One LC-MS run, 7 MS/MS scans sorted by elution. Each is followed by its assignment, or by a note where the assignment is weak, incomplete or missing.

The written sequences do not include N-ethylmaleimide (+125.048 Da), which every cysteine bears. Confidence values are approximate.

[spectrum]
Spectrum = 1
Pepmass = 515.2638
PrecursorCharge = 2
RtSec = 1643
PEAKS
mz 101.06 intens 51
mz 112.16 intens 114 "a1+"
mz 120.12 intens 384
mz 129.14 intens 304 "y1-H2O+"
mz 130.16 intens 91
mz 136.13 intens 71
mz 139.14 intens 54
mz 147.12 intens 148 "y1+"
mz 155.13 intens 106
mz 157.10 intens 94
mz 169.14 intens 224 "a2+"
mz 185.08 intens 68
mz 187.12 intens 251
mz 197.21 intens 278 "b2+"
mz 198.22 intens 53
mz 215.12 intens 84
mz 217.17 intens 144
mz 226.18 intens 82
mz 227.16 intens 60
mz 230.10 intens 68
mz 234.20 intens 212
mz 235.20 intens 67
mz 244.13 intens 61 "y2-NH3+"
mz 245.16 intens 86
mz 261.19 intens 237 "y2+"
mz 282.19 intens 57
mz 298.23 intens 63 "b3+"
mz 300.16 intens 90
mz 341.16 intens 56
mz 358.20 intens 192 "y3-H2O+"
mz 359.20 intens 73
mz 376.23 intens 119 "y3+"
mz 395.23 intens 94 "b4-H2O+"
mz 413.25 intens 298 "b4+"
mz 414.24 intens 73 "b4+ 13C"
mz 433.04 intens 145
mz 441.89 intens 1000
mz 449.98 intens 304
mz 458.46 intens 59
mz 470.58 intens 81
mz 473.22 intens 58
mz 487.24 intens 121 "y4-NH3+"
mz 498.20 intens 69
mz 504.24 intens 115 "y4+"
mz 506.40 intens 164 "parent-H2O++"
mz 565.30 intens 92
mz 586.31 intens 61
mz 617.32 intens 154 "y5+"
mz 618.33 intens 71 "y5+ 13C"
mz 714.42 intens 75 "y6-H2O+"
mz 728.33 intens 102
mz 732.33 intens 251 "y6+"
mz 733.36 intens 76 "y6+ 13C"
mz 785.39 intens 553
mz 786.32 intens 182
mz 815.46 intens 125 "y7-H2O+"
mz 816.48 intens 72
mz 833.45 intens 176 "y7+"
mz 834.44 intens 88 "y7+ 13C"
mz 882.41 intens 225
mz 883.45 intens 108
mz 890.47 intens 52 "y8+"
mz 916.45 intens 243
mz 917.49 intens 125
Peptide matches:
- (+26)-IGTDIQDNK (confidence 0.85)
- none of these (confidence 0.15)
Error: -0.8 ppm | Matched intensity: 39% | Cleavages seen: 8 of 8 | Source protein: Farnesyl pyrophosphate synthase (FDPS, P14324) | Species: Homo sapiens

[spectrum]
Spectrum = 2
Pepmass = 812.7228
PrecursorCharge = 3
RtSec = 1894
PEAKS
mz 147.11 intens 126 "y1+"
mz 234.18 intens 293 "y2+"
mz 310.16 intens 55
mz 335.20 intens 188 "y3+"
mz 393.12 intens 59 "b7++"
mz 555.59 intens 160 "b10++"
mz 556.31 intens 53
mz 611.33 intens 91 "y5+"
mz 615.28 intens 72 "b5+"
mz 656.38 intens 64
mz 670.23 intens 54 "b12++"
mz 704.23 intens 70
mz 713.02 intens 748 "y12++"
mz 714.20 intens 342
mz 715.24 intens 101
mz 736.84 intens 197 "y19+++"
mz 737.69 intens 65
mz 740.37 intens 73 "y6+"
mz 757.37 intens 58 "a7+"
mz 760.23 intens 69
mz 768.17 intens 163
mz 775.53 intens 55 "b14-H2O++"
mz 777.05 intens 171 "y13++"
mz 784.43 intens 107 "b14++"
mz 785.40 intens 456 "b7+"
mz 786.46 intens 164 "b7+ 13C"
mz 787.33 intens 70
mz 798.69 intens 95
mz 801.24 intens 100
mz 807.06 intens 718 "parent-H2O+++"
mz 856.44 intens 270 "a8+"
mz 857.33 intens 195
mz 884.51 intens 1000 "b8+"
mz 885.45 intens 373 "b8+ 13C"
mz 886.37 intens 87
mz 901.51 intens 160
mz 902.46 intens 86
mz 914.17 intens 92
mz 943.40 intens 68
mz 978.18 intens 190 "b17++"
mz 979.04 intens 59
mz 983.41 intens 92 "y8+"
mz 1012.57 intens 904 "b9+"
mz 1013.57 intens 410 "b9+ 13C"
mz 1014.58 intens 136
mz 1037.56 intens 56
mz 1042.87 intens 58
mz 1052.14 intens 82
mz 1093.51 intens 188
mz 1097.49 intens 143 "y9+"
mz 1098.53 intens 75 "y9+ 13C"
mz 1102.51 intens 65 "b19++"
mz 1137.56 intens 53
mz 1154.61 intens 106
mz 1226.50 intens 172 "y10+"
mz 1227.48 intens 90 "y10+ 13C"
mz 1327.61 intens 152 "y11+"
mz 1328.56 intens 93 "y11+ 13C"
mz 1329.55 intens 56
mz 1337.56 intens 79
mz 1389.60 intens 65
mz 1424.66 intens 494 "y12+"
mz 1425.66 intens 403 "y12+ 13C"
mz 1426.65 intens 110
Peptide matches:
- (ac)-ADRETVAVKPTENNEEEFTSK (confidence 0.25)
- none of these (confidence 0.75)

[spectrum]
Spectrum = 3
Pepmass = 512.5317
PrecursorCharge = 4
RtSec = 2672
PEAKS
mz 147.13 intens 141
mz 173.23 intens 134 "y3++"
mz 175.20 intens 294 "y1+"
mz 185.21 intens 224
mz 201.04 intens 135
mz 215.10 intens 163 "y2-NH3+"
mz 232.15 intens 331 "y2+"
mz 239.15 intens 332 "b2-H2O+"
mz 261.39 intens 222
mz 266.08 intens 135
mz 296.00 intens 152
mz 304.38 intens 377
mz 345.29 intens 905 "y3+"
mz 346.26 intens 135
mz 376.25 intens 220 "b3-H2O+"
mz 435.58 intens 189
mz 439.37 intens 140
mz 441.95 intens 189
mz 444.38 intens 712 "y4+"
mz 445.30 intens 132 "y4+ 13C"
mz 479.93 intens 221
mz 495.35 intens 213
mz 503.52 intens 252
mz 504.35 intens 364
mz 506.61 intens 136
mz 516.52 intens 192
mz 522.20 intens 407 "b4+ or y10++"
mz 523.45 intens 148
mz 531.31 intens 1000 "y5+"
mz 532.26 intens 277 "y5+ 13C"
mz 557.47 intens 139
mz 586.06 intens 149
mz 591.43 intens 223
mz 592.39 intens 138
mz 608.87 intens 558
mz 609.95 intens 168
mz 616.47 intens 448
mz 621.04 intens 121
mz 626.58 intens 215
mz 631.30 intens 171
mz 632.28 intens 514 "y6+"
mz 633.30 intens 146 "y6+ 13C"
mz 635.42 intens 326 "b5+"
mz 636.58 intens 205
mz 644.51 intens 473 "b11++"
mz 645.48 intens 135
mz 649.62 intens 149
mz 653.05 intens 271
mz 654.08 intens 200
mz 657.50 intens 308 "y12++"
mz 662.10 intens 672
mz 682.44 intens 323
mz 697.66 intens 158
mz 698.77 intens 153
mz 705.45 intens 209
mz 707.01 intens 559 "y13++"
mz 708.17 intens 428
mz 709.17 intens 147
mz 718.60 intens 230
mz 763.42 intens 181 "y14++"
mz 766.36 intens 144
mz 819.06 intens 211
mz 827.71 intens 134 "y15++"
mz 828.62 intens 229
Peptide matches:
- (ac)-ITHQIVDRPGQQTSVIGR (confidence 0.85)
- none of these (confidence 0.15)
Elemental formula: C87H147N29O28 | Error: +0.3 ppm | Matched intensity: 44% | Cleavages seen: 11 of 17 | Source protein: Pescadillo homolog (PES1, O00541) | Species: Homo sapiens

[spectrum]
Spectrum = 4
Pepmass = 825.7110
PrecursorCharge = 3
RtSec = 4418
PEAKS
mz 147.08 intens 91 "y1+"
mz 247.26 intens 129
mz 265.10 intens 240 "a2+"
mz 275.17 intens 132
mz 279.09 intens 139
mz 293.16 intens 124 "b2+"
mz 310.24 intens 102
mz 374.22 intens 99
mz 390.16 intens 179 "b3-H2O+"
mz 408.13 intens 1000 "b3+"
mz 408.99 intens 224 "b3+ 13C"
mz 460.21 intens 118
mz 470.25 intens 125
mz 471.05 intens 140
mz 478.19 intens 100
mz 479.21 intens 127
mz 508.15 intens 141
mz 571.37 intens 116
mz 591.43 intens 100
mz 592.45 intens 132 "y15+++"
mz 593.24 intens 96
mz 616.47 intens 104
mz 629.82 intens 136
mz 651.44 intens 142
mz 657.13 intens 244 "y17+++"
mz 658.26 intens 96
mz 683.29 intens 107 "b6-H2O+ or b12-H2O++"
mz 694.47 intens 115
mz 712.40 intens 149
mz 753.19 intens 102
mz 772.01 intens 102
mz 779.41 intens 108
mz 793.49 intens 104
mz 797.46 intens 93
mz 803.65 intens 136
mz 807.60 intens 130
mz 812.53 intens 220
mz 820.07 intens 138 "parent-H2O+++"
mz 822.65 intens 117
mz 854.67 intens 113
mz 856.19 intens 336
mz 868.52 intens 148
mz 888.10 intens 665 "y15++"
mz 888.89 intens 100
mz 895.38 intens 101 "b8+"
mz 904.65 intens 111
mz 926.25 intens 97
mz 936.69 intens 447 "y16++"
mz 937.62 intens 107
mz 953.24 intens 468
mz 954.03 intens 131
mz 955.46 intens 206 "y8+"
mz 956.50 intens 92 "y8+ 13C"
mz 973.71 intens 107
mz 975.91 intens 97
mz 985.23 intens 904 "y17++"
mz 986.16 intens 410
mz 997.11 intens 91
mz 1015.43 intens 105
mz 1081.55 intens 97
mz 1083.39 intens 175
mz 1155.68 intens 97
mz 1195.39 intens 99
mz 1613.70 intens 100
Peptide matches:
- (ac)-SYDVPPPPM(ox)EPDHPFYSNISK (confidence 0.40)
- none of these (confidence 0.60)

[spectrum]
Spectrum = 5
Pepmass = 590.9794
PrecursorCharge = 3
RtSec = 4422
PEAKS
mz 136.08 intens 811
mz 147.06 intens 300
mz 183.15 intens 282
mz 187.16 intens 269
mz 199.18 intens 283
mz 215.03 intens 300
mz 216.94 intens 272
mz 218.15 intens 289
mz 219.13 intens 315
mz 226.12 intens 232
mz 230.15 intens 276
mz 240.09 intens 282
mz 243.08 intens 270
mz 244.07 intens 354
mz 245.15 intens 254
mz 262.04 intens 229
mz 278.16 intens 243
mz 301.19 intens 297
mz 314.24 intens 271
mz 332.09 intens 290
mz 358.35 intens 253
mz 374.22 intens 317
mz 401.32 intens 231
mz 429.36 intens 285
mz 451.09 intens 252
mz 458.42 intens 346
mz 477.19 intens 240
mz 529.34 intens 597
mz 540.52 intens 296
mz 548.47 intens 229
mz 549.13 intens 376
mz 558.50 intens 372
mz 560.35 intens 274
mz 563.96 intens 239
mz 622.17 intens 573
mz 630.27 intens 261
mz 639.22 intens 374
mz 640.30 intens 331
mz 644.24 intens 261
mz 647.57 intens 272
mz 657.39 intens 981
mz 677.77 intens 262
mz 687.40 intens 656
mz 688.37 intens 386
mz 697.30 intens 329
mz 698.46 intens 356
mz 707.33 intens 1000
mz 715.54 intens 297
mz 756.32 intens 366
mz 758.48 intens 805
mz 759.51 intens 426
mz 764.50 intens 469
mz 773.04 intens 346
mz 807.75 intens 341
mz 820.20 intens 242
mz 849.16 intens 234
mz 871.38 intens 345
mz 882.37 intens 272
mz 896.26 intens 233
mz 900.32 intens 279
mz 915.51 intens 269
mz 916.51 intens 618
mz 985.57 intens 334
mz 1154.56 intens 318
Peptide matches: unassigned

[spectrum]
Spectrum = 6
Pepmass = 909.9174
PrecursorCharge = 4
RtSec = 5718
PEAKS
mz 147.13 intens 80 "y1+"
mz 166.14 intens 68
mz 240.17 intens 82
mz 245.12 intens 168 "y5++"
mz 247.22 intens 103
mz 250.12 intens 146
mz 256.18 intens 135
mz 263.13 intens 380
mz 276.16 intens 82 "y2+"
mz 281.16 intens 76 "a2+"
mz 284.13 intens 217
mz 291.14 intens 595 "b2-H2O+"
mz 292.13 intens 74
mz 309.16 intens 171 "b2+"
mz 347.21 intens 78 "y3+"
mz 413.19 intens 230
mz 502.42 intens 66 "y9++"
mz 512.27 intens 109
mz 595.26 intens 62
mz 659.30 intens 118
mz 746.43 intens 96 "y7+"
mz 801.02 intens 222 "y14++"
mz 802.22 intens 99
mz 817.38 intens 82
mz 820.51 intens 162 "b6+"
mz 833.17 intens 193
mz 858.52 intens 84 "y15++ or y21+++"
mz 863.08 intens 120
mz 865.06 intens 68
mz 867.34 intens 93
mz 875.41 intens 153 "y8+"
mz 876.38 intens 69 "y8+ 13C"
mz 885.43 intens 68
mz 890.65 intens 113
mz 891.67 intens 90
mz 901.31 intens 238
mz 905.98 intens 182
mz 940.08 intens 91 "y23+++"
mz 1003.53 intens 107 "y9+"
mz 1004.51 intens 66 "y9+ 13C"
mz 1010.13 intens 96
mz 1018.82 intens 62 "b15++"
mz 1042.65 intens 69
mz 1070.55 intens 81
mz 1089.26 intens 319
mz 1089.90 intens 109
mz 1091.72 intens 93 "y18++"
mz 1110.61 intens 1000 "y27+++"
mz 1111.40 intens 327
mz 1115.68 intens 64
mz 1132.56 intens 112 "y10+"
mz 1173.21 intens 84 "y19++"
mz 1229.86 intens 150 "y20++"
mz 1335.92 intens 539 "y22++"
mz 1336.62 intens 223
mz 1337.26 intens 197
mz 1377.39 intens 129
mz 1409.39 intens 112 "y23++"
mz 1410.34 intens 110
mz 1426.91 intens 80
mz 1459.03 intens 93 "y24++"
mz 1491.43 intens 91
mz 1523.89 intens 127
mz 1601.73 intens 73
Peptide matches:
- (ac)-EHPWEVM(ox)PDLYFYRDPEEIEKEEQAAAEK (confidence 0.65)
- none of these (confidence 0.35)

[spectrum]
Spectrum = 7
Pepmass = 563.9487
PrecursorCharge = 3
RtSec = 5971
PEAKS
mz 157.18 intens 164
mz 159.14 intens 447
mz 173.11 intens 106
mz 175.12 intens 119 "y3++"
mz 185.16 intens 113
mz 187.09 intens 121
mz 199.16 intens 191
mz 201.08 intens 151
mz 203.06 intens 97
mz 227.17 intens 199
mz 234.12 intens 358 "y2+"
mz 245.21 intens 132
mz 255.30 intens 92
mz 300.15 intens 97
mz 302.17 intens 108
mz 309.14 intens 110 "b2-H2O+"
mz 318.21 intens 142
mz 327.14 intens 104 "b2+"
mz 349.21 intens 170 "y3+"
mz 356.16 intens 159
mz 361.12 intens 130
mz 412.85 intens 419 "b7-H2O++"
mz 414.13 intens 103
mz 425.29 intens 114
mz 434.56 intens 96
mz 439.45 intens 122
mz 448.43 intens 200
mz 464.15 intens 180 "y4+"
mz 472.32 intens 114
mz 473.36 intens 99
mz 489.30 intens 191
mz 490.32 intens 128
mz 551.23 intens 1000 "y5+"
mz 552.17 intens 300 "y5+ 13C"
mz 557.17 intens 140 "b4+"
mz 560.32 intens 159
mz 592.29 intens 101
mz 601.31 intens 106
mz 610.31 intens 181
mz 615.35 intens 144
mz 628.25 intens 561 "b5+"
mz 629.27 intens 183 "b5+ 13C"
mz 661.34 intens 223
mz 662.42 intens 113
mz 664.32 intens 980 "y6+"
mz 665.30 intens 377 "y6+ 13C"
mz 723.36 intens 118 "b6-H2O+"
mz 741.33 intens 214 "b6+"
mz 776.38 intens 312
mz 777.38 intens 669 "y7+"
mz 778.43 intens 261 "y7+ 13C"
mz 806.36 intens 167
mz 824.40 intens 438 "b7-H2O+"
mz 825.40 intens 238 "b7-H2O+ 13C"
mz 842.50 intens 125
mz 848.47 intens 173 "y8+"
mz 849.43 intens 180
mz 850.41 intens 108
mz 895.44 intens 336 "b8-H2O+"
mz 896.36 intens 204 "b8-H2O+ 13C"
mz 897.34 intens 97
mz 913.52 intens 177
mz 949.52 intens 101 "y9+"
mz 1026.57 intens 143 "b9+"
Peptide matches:
- (ac)-FHTEALTALLSDDSK (confidence 0.85)
- none of these (confidence 0.15)
Elemental formula: C74H116N18O27 | Error: -0.9 ppm | Matched intensity: 58% | Cleavages seen: 11 of 14

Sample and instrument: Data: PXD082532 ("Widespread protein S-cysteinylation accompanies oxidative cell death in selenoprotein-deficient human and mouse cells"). Organisms in this study: Homo sapiens and Mus musculus. In situ TCA precipitation, lysis with NEM thiol blocking, acetone re-precipitation, in-gel trypsin digestion; C18 nanoLC 130-min gradient, Orbitrap Fusion Lumos with FAIMS (-40/-55/-70 V), DDA with HCD and ion-trap MS2. Recorded for this sample: extract: in-gel tryptic digest. For digestion, trypsin was used. Instrument: Orbitrap Fusion Lumos (fragmentation by HCD). Fragment tolerance: 0.5 m/z.